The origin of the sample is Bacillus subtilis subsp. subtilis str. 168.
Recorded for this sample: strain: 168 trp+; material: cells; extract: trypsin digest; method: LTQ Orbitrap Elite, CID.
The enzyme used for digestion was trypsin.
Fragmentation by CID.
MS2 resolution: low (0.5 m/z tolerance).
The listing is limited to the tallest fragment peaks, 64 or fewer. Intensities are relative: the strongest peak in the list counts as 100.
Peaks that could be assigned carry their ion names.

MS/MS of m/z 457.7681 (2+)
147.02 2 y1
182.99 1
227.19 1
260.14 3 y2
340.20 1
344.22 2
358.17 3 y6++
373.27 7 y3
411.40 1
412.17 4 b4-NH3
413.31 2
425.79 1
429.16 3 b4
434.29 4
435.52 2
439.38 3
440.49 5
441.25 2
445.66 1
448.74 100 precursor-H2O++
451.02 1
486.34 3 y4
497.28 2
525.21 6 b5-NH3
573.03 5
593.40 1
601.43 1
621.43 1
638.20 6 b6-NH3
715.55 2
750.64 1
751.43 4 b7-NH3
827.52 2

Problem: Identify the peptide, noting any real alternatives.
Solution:
  QANDILLK [99%]